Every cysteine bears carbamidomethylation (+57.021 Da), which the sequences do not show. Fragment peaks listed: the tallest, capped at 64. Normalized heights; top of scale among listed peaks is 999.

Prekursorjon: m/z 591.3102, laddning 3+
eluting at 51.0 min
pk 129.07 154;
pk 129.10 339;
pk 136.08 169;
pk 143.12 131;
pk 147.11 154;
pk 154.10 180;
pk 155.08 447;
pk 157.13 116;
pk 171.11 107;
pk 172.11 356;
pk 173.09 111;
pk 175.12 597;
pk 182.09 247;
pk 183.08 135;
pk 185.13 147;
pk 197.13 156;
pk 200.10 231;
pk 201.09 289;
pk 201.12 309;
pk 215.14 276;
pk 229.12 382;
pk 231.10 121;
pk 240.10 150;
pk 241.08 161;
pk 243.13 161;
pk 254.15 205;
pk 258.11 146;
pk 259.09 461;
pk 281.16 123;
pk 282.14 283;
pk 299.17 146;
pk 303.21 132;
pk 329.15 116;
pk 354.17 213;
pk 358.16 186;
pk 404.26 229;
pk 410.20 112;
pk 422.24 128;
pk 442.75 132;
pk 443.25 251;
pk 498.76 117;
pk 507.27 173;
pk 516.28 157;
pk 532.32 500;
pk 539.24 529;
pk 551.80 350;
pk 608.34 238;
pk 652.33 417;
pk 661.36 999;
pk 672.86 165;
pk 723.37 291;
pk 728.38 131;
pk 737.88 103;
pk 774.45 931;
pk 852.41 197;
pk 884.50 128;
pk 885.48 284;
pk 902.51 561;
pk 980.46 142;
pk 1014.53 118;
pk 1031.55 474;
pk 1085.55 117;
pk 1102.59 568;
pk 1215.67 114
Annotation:
175.12 y1
303.21 y2
404.26 y3
532.32 y4
661.36 y5
774.45 y6
902.51 y7
1031.55 y8
516.28 y8++
1102.59 y9
551.80 y9++
1215.67 y10
608.34 y10++
672.86 y11++
200.10 b2
299.17 b3
884.50 y7-H2O
885.48 y7-NH3
442.75 y7-H2O++
507.27 y8-H2O++
1085.55 y9-NH3
728.38 y12-H2O++
182.09 b2-H2O
183.08 b2-NH3
281.16 b3-H2O
282.14 b3-NH3
410.20 b4-H2O
539.24 b5-H2O
652.33 b6-H2O
723.37 b7-H2O
852.41 b8-H2O
980.46 b9-H2O
172.11 a2
143.12 int(AV-CO)
157.13 int(LA-CO)
171.11 int(AV)
173.09 int(AE-CO)
185.13 int(LA)
201.09 int(AE)
201.12 int(VE-CO)
215.14 int(EL-CO)
229.12 int(VE)
231.10 int(EE-CO)
240.10 int(EQ-H2O)
241.08 int(EE-H2O)
243.13 int(EL)
258.11 int(EQ)
259.09 int(EE)
329.15 int(AEQ)
358.16 int(VEE)
Match: QAVEELAEQLEQTKR, probability 99%
Modified residues: none
Formula: C74H126N22O28
Matched intensity: 83%
Protein match: Myosin-9 (MYH9, P35579)
Residues: 1196-1210
Protein's organism: Homo sapiens
Neutral mass: 1770.909 Da
Order taken from the database: Q1-A2

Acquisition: The sample is from Homo sapiens. Sample conditions: clinical group: rheumatoid arthritis; material: CD56+ NK cells; treatment: tocilizumab; time: 4 months; method: LC-MS/MS Q Exactive. MS/MS fragmentation: HCD.